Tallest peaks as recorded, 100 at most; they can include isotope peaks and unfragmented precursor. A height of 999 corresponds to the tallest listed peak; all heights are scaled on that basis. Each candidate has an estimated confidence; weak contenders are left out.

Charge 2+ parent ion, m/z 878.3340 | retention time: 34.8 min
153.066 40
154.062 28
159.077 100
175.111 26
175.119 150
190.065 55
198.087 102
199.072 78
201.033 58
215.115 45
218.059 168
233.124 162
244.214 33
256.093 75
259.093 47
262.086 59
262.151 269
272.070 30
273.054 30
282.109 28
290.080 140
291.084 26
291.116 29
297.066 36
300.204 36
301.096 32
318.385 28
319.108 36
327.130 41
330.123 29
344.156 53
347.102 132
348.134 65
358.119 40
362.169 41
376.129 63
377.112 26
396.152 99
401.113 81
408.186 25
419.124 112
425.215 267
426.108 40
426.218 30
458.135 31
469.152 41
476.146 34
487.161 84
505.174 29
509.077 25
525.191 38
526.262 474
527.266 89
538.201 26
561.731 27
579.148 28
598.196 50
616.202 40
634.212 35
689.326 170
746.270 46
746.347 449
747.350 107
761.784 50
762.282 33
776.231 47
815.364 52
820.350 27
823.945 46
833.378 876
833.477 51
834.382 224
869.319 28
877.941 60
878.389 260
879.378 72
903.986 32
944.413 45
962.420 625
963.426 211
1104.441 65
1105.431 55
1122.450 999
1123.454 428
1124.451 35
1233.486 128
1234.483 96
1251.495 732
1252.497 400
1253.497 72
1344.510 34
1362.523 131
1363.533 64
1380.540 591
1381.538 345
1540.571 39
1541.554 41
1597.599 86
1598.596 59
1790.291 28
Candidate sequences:
1) GTGC(cam)EEC(cam)ESGYTYSR | firm
PTMs: carbamidomethylation on C4 and carbamidomethylation on C7
Molecular formula: C69H102N20O30S2
Theoretical neutral mass: 1754.6512 Da
Bond coverage: 13 of 14
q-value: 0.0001
Protein match: Receptor protein kinase, putative (EHI_037140, C4M7N9)
Observed mass: 1754.653 Da
Stretches of unproven order: G1-T2
Fragment ions:
b(2): 159.077
y(1): 175.119
int. GC(cam)-CO: 190.065
b(3)-H2O: 198.087
int. GC(cam): 218.059
int. EE: 259.093
int. C(cam)E-CO: 262.086
y(2): 262.151
int. C(cam)E-H2O: 272.070
int. C(cam)E: 290.080
int. C(cam)E M+1: 291.084
int. TGC(cam)-H2O: 301.096
int. TGC(cam): 319.108
int. GC(cam)E: 347.102
a(4): 348.134
b(4)-H2O: 358.119
b(4): 376.129
int. C(cam)ES: 377.112
int. C(cam)EE-H2O: 401.113
y(3)-NH3: 408.186
int. C(cam)EE: 419.124
y(3): 425.215
y(3) M+1: 426.218
int. GC(cam)EE: 476.146
b(5)-H2O: 487.161
b(5): 505.174
y(4): 526.262
y(4) M+1: 527.266
y(9)^2: 561.731
b(6)-H2O: 616.202
b(6): 634.212
y(5): 689.326
y(6): 746.347
y(6) M+1: 747.350
y(12)-H2O^2: 761.784
y(12)-H2O^2 M+1: 762.282
b(7)-H2O: 776.231
y(7)-H2O: 815.364
y(7): 833.378
y(7) M+1: 834.382
y(8)-H2O: 944.413
y(8): 962.420
y(8) M+1: 963.426
y(9)-H2O: 1104.441
y(9)-NH3: 1105.431
y(9): 1122.450
y(9) M+1: 1123.454
y(9) M+2: 1124.451
y(10)-H2O: 1233.486
y(10)-H2O M+1: 1234.483
y(10): 1251.495
y(10) M+1: 1252.497
y(10) M+2: 1253.497
y(11)-H2O: 1362.523
y(11)-H2O M+1: 1363.533
y(11): 1380.540
y(11) M+1: 1381.538
y(12): 1540.571
y(13): 1597.599
y(13) M+1: 1598.596

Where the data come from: Organism(s): Entamoeba histolytica HM-1:IMSS. The sample: strain: HM-1:IMSS; material: trophozoites; genotype: HA-EhRacM overexpression; treatment: DSP crosslinking; medium: BIS medium; extract: anti-HA co-immunoprecipitation eluate. The peptides result from digestion with trypsin. Instrument used: Orbitrap Fusion Lumos.